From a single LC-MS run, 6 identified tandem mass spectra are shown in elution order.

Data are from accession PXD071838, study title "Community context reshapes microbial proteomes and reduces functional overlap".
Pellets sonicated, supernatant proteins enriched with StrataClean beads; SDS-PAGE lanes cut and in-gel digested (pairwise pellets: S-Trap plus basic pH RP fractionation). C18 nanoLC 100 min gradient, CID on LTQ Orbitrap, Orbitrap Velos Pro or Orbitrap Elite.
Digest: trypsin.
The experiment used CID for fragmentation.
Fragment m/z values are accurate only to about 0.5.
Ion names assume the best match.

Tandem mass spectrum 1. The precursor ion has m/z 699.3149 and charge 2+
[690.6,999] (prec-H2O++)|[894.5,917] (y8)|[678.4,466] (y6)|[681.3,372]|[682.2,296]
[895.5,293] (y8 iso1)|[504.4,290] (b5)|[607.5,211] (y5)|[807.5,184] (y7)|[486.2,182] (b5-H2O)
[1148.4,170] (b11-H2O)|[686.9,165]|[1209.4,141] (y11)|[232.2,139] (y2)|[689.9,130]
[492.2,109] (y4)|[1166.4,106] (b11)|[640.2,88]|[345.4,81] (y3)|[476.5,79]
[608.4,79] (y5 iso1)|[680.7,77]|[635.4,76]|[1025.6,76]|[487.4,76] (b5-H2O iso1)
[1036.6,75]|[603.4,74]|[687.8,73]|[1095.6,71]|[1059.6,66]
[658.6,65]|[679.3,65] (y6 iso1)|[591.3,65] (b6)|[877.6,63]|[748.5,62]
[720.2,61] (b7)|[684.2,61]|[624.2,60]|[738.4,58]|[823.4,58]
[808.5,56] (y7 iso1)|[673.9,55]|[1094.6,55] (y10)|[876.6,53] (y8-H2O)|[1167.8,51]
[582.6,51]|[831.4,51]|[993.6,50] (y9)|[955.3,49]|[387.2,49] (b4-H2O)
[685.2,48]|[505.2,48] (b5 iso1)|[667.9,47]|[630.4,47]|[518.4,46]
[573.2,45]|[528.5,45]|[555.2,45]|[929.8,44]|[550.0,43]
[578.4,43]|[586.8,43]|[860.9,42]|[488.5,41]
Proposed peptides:
- TSDTVSEADM(+15.99)LGR - almost certain
Modified residues: oxidation on M10
Backbone bonds with an ion: 10 of 12
Stretches of unproven order: T1-S2, G12-R13

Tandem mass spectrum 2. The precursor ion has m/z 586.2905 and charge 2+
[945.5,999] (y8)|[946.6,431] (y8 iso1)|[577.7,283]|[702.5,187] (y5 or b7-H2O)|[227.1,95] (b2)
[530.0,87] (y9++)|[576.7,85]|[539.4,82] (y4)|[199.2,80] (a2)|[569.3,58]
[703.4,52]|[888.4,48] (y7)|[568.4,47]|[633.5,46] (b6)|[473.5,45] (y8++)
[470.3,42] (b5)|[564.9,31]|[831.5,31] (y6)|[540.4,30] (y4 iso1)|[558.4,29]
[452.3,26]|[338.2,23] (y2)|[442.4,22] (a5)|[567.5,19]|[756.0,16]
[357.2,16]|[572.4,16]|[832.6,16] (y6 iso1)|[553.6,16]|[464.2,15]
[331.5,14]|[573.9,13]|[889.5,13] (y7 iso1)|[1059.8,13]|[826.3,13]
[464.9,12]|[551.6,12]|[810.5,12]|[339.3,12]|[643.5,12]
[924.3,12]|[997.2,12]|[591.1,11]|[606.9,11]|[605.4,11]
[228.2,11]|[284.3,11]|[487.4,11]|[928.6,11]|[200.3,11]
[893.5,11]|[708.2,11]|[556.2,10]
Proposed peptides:
- IIGGEYSNYR - almost certain
Modified residues: none
Backbone bonds with an ion: 7 of 9
Stretches of unproven order: S7-N8, Y9-R10

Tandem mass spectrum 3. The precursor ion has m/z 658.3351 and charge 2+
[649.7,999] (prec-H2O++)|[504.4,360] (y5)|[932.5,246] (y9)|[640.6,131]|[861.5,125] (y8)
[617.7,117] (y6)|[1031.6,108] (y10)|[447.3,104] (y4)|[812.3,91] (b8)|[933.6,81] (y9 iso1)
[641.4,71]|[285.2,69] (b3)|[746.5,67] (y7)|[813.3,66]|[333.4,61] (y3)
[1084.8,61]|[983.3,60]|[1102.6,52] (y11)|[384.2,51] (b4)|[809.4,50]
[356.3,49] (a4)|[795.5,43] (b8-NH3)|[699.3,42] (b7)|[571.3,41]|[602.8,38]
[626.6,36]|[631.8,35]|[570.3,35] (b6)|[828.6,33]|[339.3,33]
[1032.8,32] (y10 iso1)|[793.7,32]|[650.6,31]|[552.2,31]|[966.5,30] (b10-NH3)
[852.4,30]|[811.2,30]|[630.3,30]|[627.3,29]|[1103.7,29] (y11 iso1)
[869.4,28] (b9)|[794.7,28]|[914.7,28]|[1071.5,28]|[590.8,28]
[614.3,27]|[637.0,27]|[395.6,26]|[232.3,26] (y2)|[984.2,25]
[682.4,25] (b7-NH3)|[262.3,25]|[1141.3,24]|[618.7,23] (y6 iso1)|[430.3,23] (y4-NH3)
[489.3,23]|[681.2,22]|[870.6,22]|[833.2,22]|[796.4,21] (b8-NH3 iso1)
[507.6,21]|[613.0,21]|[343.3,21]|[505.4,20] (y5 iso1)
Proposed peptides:
- VNAVADELGNTGR - almost certain
Modified residues: none
Backbone bonds with an ion: 10 of 12
Stretches of unproven order: V1-N2, G12-R13

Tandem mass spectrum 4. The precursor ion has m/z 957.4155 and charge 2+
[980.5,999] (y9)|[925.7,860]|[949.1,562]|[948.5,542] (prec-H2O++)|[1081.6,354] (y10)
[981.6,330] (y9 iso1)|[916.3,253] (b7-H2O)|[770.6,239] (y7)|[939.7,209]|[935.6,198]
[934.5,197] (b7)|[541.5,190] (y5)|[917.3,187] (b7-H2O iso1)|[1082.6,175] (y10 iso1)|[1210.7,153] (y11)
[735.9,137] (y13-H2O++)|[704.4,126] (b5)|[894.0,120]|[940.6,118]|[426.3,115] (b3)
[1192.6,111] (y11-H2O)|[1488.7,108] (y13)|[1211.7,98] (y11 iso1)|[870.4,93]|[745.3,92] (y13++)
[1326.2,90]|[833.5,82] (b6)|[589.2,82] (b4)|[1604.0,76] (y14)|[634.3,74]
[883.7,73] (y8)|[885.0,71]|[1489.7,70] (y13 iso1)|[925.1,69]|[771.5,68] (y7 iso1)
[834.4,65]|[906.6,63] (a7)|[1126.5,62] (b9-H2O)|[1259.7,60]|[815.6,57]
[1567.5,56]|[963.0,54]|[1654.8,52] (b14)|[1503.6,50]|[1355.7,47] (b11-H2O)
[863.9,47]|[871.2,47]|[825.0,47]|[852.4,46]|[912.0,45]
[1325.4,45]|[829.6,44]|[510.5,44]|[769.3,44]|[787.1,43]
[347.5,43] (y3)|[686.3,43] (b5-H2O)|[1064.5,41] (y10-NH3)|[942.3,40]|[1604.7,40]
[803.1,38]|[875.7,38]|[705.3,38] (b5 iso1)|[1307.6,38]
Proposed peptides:
- M(+15.99)YDYDETPINDGHSLK - almost certain
Modified residues: oxidation on M1
Backbone bonds with an ion: 11 of 15
Stretches of unproven order: M1-Y2, N10-D11, G12-H13, L15-K16

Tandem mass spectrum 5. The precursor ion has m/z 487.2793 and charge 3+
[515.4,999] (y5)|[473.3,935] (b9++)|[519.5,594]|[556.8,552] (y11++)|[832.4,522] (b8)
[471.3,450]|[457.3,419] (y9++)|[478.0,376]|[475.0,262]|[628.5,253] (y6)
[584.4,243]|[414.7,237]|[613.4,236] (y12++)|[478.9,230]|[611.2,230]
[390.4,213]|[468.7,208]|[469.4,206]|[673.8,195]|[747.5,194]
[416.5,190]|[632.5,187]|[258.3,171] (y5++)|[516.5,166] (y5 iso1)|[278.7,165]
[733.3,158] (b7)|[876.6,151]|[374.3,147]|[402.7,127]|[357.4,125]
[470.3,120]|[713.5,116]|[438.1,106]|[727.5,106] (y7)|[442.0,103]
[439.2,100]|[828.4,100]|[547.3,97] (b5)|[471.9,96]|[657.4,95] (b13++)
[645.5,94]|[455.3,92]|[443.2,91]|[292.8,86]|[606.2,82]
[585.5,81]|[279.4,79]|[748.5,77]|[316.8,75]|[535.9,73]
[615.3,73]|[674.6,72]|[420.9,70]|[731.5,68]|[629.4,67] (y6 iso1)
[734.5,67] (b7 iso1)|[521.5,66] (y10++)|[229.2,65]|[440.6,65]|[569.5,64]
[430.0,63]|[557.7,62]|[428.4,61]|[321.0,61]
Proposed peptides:
- AYIAQGEVLPVATK - almost certain
Modified residues: none
Backbone bonds with an ion: 8 of 13
Stretches of unproven order: A1-Y2, G6-E7, P10-T13

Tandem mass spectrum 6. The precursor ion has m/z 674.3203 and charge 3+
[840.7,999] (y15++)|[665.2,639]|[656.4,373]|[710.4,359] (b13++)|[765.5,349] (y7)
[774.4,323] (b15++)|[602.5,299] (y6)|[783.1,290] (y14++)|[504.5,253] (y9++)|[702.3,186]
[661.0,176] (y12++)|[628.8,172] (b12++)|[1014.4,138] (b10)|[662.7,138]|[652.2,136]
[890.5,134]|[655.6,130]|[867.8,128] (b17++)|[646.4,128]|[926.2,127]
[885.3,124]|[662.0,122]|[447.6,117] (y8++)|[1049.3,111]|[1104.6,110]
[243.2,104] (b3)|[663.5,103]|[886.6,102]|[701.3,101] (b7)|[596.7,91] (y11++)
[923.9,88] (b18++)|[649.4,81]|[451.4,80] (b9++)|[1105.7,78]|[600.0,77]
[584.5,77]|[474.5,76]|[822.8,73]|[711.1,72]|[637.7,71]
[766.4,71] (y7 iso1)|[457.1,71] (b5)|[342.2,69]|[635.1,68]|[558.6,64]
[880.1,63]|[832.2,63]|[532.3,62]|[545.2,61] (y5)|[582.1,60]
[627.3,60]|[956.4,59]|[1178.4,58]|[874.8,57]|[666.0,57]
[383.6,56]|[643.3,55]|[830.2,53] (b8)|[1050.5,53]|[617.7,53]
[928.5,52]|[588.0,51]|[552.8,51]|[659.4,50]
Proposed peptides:
- GNAVDPM(+15.99)EALNQYGADAIR - almost certain
Modified residues: oxidation on M7
Backbone bonds with an ion: 14 of 18
Stretches of unproven order: G1-A3, P6-M7, D16-A17